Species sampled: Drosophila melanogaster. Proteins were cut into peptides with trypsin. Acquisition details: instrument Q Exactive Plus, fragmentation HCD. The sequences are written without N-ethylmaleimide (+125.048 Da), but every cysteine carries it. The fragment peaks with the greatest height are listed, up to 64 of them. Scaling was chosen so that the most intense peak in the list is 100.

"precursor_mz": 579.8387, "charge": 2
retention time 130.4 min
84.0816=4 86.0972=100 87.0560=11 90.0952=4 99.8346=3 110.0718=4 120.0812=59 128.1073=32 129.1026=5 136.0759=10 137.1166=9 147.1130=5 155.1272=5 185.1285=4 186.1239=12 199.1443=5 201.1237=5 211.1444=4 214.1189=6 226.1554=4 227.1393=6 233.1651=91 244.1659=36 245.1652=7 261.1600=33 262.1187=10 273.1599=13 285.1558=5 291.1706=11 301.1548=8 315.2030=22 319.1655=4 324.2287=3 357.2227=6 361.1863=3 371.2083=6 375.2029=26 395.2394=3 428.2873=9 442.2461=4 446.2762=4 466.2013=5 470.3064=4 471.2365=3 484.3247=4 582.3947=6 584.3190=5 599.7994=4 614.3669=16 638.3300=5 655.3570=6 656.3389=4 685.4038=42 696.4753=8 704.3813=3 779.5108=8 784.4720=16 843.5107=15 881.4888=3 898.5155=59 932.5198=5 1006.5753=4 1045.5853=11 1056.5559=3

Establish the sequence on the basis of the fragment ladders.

For precursor m/z 579.8387 and charge 2+: neutral mass 1157.663 Da.

The y series is read from the C-terminus and starts from water plus a proton (19.018):
y1 147.1130: +128.0952 = K
y2 244.1659: +97.0529 = P
y3 315.2030: +71.0371 = A
y4 428.2873: +113.0843 = L/I
y5 614.3669: +186.0796 = W
y6 685.4038: +71.0369 = A
y7 784.4720: +99.0682 = V
y8 898.5155: +114.0435 = N
y9 1045.5853: +147.0698 = F
Interval from the last y ion to the full peptide (MH+): 113.08 = L/I

From the N-terminus, the b series, with one proton (1.007) as its origin:
b2 261.1600: +260.1527 = a gap that may be F + L/I (this step gives no order)
b3 375.2029: +114.0429 = N

LFNVAWLAPK, calculated mass 1157.660 Da, is the peptide that was matched. The steps do not tell L from I, so the letters chosen there are not shown by the ladders.

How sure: 0.99
Fragment matches:
147.1130  y1
244.1659  y2
315.2030  y3
428.2873  y4
614.3669  y5
685.4038  y6
784.4720  y7
898.5155  y8
1045.5853  y9
261.1600  b2
375.2029  b3
129.1026  y1-H2O
226.1554  y2-H2O
227.1393  y2-NH3
881.4888  y8-NH3
233.1651  a2
185.1285  internal LA
186.1239  internal NV-CO
214.1189  internal NV
262.1187  internal FN
285.1558  internal NVA
361.1863  internal FNV
371.2083  internal AWL
442.2461  internal AWLA
471.2365  internal NVAW
84.0816  K-NH3 immonium
86.0972  L/I immonium
87.0560  N immonium
120.0812  F immonium